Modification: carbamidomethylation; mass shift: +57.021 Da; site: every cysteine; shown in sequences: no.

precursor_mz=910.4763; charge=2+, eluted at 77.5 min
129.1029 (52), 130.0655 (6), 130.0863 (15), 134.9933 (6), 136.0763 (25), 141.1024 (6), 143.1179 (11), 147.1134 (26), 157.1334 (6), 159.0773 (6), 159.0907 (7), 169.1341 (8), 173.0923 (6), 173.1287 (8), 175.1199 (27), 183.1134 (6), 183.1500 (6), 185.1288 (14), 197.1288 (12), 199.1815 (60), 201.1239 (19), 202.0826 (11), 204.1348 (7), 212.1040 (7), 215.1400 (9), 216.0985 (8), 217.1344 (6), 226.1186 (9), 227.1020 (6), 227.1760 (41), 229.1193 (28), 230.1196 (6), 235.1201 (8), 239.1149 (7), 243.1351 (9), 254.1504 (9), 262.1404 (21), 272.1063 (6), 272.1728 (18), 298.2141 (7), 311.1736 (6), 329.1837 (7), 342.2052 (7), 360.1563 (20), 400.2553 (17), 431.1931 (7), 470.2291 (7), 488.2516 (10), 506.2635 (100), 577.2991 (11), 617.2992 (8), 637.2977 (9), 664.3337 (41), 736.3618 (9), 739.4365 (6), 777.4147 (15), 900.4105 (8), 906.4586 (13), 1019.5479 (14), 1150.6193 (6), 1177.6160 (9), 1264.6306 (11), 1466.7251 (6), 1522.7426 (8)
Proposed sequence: ILAGSNSGTLEISAPFDK (prob. 0.99)
Calculated monoisotopic mass: 1818.9363 Da
Share of listed intensity explained: 66%
Bond coverage: 12 of 17
Residues whose order the peaks leave open: G4-N6, G8-T9, P15-F16
Matched peaks:
129.1029 52 y1-18
130.0655 6 ?
130.0863 15 y1-17
134.9933 6 ?
136.0763 25 ?
141.1024 6 ?
143.1179 11 ?
147.1134 26 y1
157.1334 6 LA-28 internal
159.0773 6 GT internal
159.0907 7 ?
169.1341 8 ?
173.0923 6 ?
173.1287 8 IS-28 internal
175.1199 27 ?
183.1134 6 IS-18 internal
183.1500 6 ?
185.1288 14 LA internal
197.1288 12 TL-18 internal
199.1815 60 a2
201.1239 19 IS internal
202.0826 11 SN internal
204.1348 7 ?
212.1040 7 ?
215.1400 9 TL internal
216.0985 8 AGS internal
217.1344 6 ?
226.1186 9 ?
227.1020 6 ?
227.1760 41 b2
229.1193 28 ?
230.1196 6 ?
235.1201 8 ?
239.1149 7 ?
243.1351 9 LE internal
254.1504 9 ?
262.1404 21 y2
272.1063 6 ?
272.1728 18 ?
298.2141 7 b3
311.1736 6 ?
329.1837 7 LAGS internal
342.2052 7 ?
360.1563 20 PFD internal
400.2553 17 ?
431.1931 7 APFD internal
470.2291 7 ?
488.2516 10 y4-18
506.2635 100 y4
577.2991 11 y5
617.2992 8 ?
637.2977 9 ?
664.3337 41 y6
736.3618 9 ?
739.4365 6 ?
777.4147 15 y7
900.4105 8 ?
906.4586 13 y8
1019.5479 14 y9
1150.6193 6 ?
1177.6160 9 y11
1264.6306 11 y12
1466.7251 6 ?
1522.7426 8 y15

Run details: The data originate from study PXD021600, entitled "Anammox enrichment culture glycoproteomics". Species listed for the study: Candidatus Kuenenia stuttgartensis and Candidatus Brocadia sapporoensis. Peptides were produced with trypsin as the protease. The instrument in this experiment was Q Exactive; ions were fragmented by HCD.